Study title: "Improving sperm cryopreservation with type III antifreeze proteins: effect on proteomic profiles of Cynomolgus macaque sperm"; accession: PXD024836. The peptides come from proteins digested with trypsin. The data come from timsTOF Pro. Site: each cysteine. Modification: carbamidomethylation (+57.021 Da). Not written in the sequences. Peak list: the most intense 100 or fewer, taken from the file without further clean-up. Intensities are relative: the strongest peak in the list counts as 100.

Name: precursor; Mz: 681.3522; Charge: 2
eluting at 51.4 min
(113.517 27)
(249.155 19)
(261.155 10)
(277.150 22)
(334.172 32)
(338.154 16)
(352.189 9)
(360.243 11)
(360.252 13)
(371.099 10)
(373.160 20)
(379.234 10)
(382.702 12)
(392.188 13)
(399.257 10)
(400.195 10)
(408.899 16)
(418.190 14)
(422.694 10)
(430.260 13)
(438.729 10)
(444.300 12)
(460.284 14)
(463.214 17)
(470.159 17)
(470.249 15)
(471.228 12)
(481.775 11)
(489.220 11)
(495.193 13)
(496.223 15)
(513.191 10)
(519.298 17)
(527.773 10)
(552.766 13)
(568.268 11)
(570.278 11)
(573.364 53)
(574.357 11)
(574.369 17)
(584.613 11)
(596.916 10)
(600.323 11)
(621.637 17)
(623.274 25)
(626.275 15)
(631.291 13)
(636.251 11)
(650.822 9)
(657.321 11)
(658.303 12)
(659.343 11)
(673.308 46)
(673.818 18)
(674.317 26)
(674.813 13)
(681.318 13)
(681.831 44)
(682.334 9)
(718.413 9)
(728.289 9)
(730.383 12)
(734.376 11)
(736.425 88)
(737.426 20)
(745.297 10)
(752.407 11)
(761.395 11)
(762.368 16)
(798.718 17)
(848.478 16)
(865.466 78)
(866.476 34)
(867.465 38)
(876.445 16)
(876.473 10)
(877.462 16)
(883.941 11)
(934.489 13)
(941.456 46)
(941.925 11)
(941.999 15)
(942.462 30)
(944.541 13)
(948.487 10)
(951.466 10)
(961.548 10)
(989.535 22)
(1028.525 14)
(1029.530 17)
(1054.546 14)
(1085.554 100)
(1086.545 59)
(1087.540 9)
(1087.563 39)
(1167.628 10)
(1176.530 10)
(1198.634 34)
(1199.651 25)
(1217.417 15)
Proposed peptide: YLGYEYITAIR, 0.99
Modifications: none
Monoisotopic mass: 1360.7027 Da
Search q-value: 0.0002
Measured neutral mass: 1360.690 Da
Cleavage: one end was not made by the enzyme
Assigned peaks:
a2 249.155
b2 277.150
b3 334.172
int ITAI 399.257
y4 460.284
int LGYE 463.214
int GYEY 513.191
y5 573.364
y5 iso1 574.369
b5 626.275
y6-H2O 718.413
y6 736.425
y6 iso1 737.426
y7 865.466
y7 iso1 866.476
y8 1028.525
y8 iso1 1029.530
y9 1085.554
y10 1198.634